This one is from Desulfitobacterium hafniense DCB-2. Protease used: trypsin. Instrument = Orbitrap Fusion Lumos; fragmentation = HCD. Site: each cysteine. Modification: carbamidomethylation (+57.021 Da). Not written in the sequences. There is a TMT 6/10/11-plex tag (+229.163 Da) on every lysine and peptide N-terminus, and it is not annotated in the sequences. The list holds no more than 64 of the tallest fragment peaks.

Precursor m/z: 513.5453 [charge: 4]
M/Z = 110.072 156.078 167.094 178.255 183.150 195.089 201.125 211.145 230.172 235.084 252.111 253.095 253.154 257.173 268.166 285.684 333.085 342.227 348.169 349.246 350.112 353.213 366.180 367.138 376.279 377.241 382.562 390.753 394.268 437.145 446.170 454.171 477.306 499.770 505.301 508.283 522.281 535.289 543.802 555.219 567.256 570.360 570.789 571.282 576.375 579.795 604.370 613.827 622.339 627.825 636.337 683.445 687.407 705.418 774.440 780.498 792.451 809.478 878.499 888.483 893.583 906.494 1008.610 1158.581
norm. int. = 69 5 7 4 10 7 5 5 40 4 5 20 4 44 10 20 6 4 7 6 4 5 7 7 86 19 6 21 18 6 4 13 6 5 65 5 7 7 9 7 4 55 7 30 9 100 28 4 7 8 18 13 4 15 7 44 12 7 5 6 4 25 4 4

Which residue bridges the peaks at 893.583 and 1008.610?
For a gap of 115.027, the match is aspartate (D), with residue mass 115.027.

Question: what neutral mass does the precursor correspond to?
It is 2050.152 Da, since (m/z − 1.00728) × 4 gives that value.

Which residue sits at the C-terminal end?
Lysine, written K.

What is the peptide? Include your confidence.
FQVTSNHDIPLGHK (confident, 99%)

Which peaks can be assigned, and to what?
H immonium 110.072
GH-CO internal 167.094
IP-CO internal 183.150
GH internal 195.089
VT internal 201.125
IP internal 211.145
intact tag 230.172
NH internal 252.111
HD internal 253.095
y2^2 257.173
PLG internal 268.166
y3^2 285.684
y4^2 342.227
a1 349.246
HDI internal 366.180
NHD internal 367.138
y1 376.279
b1 377.241
y8^3 382.562
y5^2 390.753
SNHD internal 454.171
a2 477.306
b2 505.301
b7^2 522.281
y3 570.360
b8-H2O^2 570.789
b8-NH3^2 571.282
a3 576.375
b8^2 579.795
b3 604.370
b9-NH3^2 627.825
b9^2 636.337
y4 683.445
b4-H2O 687.407
b4 705.418
b5-H2O 774.440
y5 780.498
b5 792.451
a6 878.499
b6-H2O 888.483
y6 893.583
b6 906.494
y7 1008.610
b8 1158.581

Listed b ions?
b1, b2, b3, b4, b5, b6, b7, b8 and b9.

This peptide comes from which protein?
SAF domain protein (Dhaf_2050, B8FRU9), residues 39 to 52.

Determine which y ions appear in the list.
y1, y2, y3, y4, y5, y6, y7 and y8.